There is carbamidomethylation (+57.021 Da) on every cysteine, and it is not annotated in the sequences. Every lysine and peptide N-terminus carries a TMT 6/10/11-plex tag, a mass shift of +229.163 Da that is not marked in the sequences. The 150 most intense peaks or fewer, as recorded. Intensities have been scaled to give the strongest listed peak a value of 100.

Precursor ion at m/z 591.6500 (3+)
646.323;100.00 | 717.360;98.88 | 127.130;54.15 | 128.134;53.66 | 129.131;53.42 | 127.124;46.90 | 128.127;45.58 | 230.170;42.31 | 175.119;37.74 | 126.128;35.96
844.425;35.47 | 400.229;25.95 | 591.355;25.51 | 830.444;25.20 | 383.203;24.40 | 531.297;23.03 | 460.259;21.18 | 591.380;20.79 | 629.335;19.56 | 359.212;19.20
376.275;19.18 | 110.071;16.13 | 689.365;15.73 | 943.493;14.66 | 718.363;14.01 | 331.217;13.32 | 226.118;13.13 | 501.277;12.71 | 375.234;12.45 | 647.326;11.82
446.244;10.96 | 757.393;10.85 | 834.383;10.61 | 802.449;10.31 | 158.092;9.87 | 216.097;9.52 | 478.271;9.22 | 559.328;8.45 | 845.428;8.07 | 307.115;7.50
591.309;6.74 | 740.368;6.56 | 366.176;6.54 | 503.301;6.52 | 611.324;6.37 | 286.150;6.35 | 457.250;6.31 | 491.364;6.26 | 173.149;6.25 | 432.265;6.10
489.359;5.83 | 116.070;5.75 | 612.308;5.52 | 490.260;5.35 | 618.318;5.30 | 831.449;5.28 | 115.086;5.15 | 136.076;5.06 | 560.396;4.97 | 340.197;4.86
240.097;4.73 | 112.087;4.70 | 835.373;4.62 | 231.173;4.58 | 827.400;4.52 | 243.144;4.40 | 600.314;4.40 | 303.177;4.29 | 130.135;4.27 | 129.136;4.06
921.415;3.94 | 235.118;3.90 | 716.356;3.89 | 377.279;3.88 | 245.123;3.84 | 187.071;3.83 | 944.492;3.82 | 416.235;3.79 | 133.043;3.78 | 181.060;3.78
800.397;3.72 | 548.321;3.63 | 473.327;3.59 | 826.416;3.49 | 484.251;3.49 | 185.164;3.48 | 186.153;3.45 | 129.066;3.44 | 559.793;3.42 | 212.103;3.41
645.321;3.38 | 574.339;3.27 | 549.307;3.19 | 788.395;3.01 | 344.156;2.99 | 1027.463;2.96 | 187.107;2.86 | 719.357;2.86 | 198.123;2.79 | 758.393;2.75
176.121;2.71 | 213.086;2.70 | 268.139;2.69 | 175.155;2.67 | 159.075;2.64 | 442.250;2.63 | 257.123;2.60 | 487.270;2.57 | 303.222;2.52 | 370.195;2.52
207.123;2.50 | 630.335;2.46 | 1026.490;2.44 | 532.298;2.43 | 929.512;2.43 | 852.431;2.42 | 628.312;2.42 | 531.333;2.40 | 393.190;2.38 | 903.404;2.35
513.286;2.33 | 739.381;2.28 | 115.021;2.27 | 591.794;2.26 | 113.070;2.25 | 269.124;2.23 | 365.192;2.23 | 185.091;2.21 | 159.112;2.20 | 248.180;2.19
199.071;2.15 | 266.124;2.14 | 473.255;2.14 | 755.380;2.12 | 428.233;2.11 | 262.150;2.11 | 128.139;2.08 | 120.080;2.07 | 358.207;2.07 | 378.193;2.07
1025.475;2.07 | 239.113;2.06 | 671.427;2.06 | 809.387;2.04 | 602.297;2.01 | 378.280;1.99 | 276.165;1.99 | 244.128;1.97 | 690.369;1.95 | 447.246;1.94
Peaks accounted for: y1 at 175.12; y2 at 303.18; y3 at 400.23; y4 at 501.28; y5 at 629.34; y6 at 757.39; y7 at 844.43; y8 at 943.49; b1 at 359.21; b2 at 460.26; b3 at 531.30; b4 at 646.32; b5 at 717.36; b6 at 830.44; b7 at 929.51; y1-NH3 at 158.09; y2-NH3 at 286.15; y3-NH3 at 383.20; y4-NH3 at 484.25; y5-H2O at 611.32; y5-NH3 at 612.31; y6-H2O at 739.38; y6-NH3 at 740.37; y6-H2O++ at 370.20; y7-H2O at 826.42; y7-NH3 at 827.40; b2-H2O at 442.25; b3-H2O at 513.29; b4-H2O at 628.31; a1 at 331.22; a2 at 432.27; a3 at 503.30; a5 at 689.37; a6 at 802.45; internal AN[Deamidated]-CO at 159.08; internal VS-CO at 159.11; internal AN[Deamidated] at 187.07; internal VS at 187.11; internal PQ-CO at 198.12; internal SQ at 216.10; internal PQ at 226.12; internal QQ at 257.12; internal SQQ at 344.16; imm. R-NH3 at 112.09; whole tag at 230.17; reporter ion at 126.13; reporter ion at 127.12; reporter ion at 127.13; reporter ion at 128.13; reporter ion at 128.13; reporter ion at 128.14; reporter ion at 129.13; reporter ion at 129.14; reporter ion at 130.14; y1 iso1 at 176.12; whole tag iso1 at 231.17; b3 iso1 at 532.30; y5 iso1 at 630.34; b4 iso1 at 647.33; a5 iso1 at 690.37; b5 iso1 at 718.36; y6 iso1 at 758.39; b6 iso1 at 831.45; y7 iso1 at 845.43; y8 iso1 at 944.49
Sequence: ETAN[Deamidated]AIVSQQTPQR (confidence 99%)
Monoisotopic mass: 1771.9267 Da
Precursor mass error: +0.8 ppm
Cleavages seen: 13 of 13
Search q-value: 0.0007
From protein: Replication factor C subunit 3 (RFC3, P40938)
Protein's organism: Homo sapiens
Stretches of unproven order: none

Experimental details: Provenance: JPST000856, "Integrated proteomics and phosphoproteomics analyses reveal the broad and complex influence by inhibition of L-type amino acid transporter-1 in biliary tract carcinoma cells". In terms of species, the sample is from Homo sapiens. Sample conditions: strain: KKU-055; material: biliary tract cancer cells; extract: whole proteome. Proteolysis: trypsin. These spectra were measured on Q Exactive.